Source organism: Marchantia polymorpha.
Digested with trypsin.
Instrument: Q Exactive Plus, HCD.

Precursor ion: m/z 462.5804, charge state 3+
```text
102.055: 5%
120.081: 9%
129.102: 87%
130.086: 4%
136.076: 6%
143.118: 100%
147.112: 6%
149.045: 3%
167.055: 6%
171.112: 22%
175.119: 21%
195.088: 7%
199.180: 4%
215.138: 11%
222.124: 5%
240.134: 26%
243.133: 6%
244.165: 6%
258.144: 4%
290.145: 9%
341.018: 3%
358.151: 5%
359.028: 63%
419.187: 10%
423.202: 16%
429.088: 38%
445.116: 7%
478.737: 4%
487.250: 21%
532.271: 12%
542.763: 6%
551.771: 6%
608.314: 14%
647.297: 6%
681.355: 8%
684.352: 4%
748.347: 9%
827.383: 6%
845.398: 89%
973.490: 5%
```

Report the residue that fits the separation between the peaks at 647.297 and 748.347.
The distance between the peaks is 101.050, which fits the residue mass of threonine (T), 101.048.

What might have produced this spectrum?
1) GLLEKPTDLEDR: very strong

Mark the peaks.
102.055 imm E
143.118 a2
171.112 b2
175.119 y1
215.138 internal LE-CO
240.134 internal EK-H2O
243.133 internal LE
258.144 internal EK
290.145 y2
419.187 y3
423.202 y7 2+
478.737 y8-NH3 2+
487.250 y8 2+
532.271 y4
542.763 y9-H2O 2+
551.771 y9 2+
608.314 y10 2+
647.297 y5
748.347 y6
827.383 y7-H2O
845.398 y7
973.490 y8